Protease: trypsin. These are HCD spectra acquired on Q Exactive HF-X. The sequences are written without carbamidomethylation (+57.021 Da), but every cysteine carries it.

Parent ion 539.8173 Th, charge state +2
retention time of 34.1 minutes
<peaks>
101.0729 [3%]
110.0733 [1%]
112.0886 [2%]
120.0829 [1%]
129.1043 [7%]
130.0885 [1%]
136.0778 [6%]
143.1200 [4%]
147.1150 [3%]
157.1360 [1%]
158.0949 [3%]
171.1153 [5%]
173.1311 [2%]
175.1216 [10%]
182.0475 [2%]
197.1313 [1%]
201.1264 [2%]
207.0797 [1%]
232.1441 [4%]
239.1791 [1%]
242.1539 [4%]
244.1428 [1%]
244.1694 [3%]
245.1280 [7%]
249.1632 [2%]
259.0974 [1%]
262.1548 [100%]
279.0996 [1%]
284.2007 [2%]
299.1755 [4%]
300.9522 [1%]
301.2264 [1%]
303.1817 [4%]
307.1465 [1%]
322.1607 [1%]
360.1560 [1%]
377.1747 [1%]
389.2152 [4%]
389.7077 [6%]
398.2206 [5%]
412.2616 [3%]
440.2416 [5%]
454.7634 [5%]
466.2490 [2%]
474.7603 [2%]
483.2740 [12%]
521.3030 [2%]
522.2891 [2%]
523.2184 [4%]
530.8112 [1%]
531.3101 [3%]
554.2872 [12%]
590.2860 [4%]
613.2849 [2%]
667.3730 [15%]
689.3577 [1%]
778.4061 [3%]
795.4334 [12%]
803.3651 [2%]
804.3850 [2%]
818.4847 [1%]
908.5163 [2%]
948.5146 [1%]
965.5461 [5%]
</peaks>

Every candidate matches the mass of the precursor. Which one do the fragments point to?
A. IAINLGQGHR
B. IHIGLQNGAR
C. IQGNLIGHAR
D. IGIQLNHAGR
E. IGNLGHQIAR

Final answer: D, IGIQLNHAGR.

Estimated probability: 99%
Fragment annotation: y1+ +R = 175.1216, y2+ +G = 232.1441, y3+ +A = 303.1817, y4+ +H = 440.2416, y5+ +N = 554.2872, y6+ +L = 667.3730, y7+ +Q = 795.4334, y7++ = 398.2206, y8+ +I = 908.5163, y8++ = 454.7634, y9+ +G = 965.5461, y9++ = 483.2740, b2+ +IG = 171.1153, b3+ +I = 284.2007, b4+ +Q = 412.2616, y1-NH3+ = 158.0949, y7-NH3+ = 778.4061, y7-NH3++ = 389.7077, y9-NH3+ = 948.5146, y9-NH3++ = 474.7603, a2+ = 143.1200, precursor-H2O++ = 530.8112, int. GIQ = 299.1755, imm. Q = 101.0729, imm. H = 110.0733, imm. R-NH3 = 112.0886